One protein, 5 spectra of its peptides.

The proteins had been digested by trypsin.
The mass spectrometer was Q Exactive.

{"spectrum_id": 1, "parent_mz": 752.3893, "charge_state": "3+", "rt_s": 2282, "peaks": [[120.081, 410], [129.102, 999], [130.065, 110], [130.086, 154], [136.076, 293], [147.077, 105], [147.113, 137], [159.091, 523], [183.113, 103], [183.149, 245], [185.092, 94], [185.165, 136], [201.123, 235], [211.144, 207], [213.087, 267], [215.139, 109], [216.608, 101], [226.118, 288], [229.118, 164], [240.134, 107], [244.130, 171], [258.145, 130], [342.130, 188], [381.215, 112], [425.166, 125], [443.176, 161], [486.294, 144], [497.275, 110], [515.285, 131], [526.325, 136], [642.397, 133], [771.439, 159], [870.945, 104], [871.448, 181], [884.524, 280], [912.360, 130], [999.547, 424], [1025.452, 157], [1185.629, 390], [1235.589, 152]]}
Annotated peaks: 129.102 = y1-H2O | 130.086 = y1-NH3 | 147.113 = y1 | 159.091 = immonium W | 201.123 = a2 | 229.118 = b2 | 258.145 = b5 2+ | 342.130 = PDE internal | 443.176 = TPDE internal | 486.294 = y4 | 497.275 = b5-H2O | 515.285 = b5 | 642.397 = y5 | 771.439 = y6 | 870.945 = y14 2+ | 871.448 = y14 2+ isotope | 884.524 = y7 | 999.547 = y8 | 1185.629 = y9
Putative peptide: LDKGTPDETLWDLERPLEK
Certainty: very high, 99%
Alternatives: none in contention

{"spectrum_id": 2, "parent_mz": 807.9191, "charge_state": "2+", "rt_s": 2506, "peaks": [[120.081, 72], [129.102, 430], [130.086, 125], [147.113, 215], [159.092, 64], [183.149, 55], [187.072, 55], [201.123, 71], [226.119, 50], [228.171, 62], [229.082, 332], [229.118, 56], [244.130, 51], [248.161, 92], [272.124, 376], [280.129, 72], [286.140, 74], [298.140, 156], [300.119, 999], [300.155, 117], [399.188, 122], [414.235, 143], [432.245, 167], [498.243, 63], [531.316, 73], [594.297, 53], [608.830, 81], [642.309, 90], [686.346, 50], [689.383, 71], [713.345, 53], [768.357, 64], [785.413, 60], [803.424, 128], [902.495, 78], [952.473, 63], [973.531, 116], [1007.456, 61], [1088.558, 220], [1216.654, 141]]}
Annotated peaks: 129.102 = y1-H2O | 130.086 = y1-NH3 | 147.113 = y1 | 187.072 = DA internal | 201.123 = VE-CO internal | 228.171 = y2-H2O | 229.082 = b2 | 229.118 = VE internal | 244.130 = KD internal | 272.124 = a3 | 286.140 = DAV internal | 300.119 = b3 | 300.155 = AVE internal | 399.188 = b4 | 414.235 = y4-H2O | 432.245 = y4 | 498.243 = b10-H2O 2+ | 531.316 = y5 | 608.830 = y12 2+ | 642.309 = b6 | 689.383 = y7 | 713.345 = b7 | 785.413 = y8-H2O | 803.424 = y8 | 902.495 = y9 | 973.531 = y10 | 1088.558 = y11 | 1216.654 = y12
Putative peptide: [+42.0106]-ADAVKDAVNSAVEGVK
Certainty: very high, 99%
Alternatives: none in contention

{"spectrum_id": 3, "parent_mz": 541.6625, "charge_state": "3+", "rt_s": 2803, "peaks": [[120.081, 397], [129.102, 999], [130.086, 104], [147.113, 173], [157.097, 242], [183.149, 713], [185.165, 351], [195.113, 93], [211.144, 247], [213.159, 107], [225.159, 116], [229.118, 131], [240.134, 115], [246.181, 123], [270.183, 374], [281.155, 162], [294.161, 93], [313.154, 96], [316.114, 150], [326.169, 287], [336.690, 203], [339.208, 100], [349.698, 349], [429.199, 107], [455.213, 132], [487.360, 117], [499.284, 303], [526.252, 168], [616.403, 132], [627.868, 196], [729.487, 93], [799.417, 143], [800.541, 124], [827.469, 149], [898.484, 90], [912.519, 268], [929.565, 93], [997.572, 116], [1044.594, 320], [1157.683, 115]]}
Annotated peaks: 129.102 = a2 | 130.086 = y1-NH3 | 147.113 = y1 | 157.097 = b2 | 246.181 = y2 | 270.183 = b3 | 316.114 = DEA internal | 326.169 = PLD internal | 429.199 = LDEA internal | 455.213 = PLDE internal | 487.360 = y4 | 526.252 = PLDEA internal | 616.403 = y5 | 627.868 = y11 2+ | 729.487 = y6 | 929.565 = y8 | 1044.594 = y9 | 1157.683 = y10
Putative peptide: GVIVPLDEAIEKLVK
Certainty: very high, 99%
Alternatives: none in contention

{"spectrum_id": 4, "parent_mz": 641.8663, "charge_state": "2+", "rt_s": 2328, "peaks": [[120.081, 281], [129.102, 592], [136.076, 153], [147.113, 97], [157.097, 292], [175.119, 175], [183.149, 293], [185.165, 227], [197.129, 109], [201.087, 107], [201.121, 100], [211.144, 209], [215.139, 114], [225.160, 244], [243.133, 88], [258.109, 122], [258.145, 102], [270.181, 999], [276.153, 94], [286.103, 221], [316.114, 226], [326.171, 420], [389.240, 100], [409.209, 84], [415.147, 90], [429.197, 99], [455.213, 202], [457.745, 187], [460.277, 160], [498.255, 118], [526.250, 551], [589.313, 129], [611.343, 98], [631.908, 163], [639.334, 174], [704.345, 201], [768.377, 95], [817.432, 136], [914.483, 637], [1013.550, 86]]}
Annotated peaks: 129.102 = a2 | 147.113 = y1 | 157.097 = b2 | 183.149 = PL-CO internal | 197.129 = VP internal | 201.087 = EA internal | 211.144 = PL internal | 215.139 = IE-CO internal | 243.133 = IE internal | 258.145 = y2-H2O | 270.181 = b3 | 276.153 = y2 | 316.114 = DEA internal | 326.171 = PLD internal | 389.240 = y3 | 429.197 = LDEA internal | 455.213 = PLDE internal | 457.745 = y8 2+ | 460.277 = y4 | 526.250 = PLDEA internal | 639.334 = PLDEAI internal | 704.345 = y6 | 817.432 = y7 | 914.483 = y8 | 1013.550 = y9
Putative peptide: GVIVPLDEAIEK
Certainty: very high, 99%
Alternatives: none in contention

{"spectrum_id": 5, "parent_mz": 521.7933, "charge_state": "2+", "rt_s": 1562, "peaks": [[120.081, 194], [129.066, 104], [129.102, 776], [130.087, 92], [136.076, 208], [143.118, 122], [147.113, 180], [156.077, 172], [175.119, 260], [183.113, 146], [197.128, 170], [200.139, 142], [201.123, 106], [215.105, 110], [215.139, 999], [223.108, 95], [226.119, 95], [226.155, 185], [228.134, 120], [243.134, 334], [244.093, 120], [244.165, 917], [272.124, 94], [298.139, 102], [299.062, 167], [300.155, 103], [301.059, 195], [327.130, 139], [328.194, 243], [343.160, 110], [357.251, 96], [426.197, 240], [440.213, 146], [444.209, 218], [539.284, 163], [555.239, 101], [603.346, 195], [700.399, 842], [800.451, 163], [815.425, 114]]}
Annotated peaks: 129.102 = y1-H2O | 130.087 = y1-NH3 | 147.113 = y1 | 215.139 = a2 | 226.155 = y2-H2O | 243.134 = b2 | 244.093 = GAD internal | 244.165 = y2 | 300.155 = b3 | 343.160 = GADV internal | 357.251 = y3 | 800.451 = y8
Putative peptide: LEGADVTIPK
Certainty: very high, 99%
Alternatives: none in contention

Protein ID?
threonine--tRNA ligase (AA0117_g922, A0A177DXJ8, Alternaria alternata).

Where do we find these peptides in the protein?
ADAVKDAVNSAVEGVK (2-17), LDKGTPDETLWDLERPLEK (127-145), LEGADVTIPK (618-627), GVIVPLDEAIEK (752-763), GVIVPLDEAIEKLVK (752-766).

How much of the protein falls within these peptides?
8% coverage, from 60 of 777 residues.